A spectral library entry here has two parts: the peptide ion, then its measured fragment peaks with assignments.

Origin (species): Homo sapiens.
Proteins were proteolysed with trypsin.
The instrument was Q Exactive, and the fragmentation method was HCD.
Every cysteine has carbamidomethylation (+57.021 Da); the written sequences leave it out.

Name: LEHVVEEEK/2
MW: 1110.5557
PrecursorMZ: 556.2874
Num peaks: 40
110.07 88 Imm-H
120.08 20
129.10 100 y1-H2O
130.09 36 y1-NH3
136.08 14
147.11 51 y1
175.12 34
185.16 23
187.11 26
199.18 33
209.14 26 internal-HV-CO
215.14 31 a2
226.15 22
237.13 32 internal-HV
244.16 34
249.10 14 internal-EH-H2O
258.14 35 y2-H2O
267.11 16 internal-EH
276.15 29 y2
380.19 58 b3
435.22 83 y7²⁺
449.73 17
479.26 16 b4
490.74 13 y8-H2O²⁺
529.27 18
534.24 14 y4
534.94 78
535.28 59
535.61 24
586.33 19
594.29 16
633.31 52 y5
687.38 16
732.38 42 y6
786.45 13
869.44 26 y7
884.42 18
887.49 23
898.46 27
984.55 31
Probability correct: 99%

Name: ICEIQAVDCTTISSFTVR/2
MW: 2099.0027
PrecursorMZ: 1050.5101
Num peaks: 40
110.07 62
120.08 68 Imm-F
129.10 55
136.08 81
138.05 37
159.09 16
169.13 31
171.11 16
172.07 33
175.12 42 y1
197.13 29
201.12 20
227.10 14
232.14 28
274.12 48 b2
290.08 15
312.16 30
328.16 18
403.16 100 b3
454.23 16
466.22 16
626.25 37
639.31 16
696.36 16 y6
722.33 16
723.33 49
728.34 15
739.38 16
806.36 40
824.37 36
851.39 31
877.40 51
895.41 84
1032.47 59
1171.56 33 y10
1286.60 81 y11
1385.65 53 y12
1386.68 16
1456.69 38 y13
1584.74 30 y14
Probability correct: 99%

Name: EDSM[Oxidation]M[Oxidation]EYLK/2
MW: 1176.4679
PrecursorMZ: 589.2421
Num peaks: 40
129.07 8
129.10 69 y1-H2O
130.09 60 y1-NH3
136.08 20 Imm-Y
147.11 100 y1
175.12 11
181.06 16
187.14 13
197.13 11
199.07 21
214.15 9
215.14 46
217.08 12 a2
227.07 18 b2-H2O
242.19 9 y2-H2O
245.08 11 b2
260.20 55 y2
277.09 13 internal-M[Oxidation]E
303.18 13
328.22 39
329.23 52
351.13 12
373.28 9
374.28 18
423.26 23 y3
426.20 8
435.21 8
440.15 10 internal-M[Oxidation]EY
443.12 17
461.13 19 b4-H2O
507.23 13
516.24 17
552.30 15 y4
608.17 9 b5-H2O
622.32 10
635.34 15 y5-CH4SO
699.34 23 y5
737.21 9 b6-H2O
805.41 8
869.41 11 y7-CH4SO
Probability correct: 99%

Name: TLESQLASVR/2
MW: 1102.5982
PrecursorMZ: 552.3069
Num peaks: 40
117.07 4
120.08 8
129.07 4
129.10 25
130.09 6
136.08 16
143.12 8
147.11 8
157.10 4
171.11 5
171.15 5
175.12 11 y1
183.11 7
185.09 7
187.14 100 a2
197.13 4 b2-H2O
201.12 20
215.14 29 b2
216.13 13
217.08 4 internal-ES
229.12 12
234.14 6
240.13 7
260.20 5
327.13 5
361.22 8 y3
432.26 15 y4
444.28 17
463.18 5
515.32 6
520.29 4
545.34 14 y5
673.40 8 y6
678.38 13
760.43 33 y7
777.45 7
860.47 7
871.46 7 y8-H2O
876.52 5
889.47 54 y8
Probability correct: 99%